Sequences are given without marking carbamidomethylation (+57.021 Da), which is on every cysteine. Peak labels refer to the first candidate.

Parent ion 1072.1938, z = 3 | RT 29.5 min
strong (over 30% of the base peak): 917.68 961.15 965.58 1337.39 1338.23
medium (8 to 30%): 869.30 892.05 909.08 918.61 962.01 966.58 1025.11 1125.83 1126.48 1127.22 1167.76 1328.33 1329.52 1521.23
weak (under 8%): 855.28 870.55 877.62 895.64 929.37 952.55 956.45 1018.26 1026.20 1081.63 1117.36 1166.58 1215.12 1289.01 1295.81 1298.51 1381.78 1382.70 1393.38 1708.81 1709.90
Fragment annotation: y15++ = 869.30; y25+++ or b26+++ = 892.05; y16++ = 917.68; y17++ = 961.15; y8 = 965.58; y8 isotope = 966.58; y18++ = 1025.11; y19++ = 1081.63; b22++ = 1125.83; b12 = 1166.58; y21++ = 1167.76; y24++ = 1289.01; y25-H2O++ = 1328.33; y25++ = 1337.39; b14 = 1381.78; b14 isotope = 1382.70
Ranking:
#1 LGNQEPGGQTALKSPPGVCSRDPTPEQTHR, probability 90%
Modifications: only the fixed ones
Chemical formula: C133H216N44O47S
Precursor error: +0.3 ppm
Matched intensity: 65%
Bonds covered: 9 of 29
Source protein: Alpha-2-antiplasmin (SERPINF2, P08697)
Position in protein: 52-81
Species: Homo sapiens
Precursor neutral mass: 3213.560 Da
Residues whose order the peaks leave open: L1-E5, G7-Q9, T10-A11, P16-D22, P23-R30

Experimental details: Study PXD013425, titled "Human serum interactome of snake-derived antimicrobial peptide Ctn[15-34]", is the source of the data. The origin of the sample is Homo sapiens. Digestion protease: trypsin. MS2 spectra: CID, acquired on LTQ Orbitrap Velos. Fragment masses are of low resolution, good to about 0.5 m/z.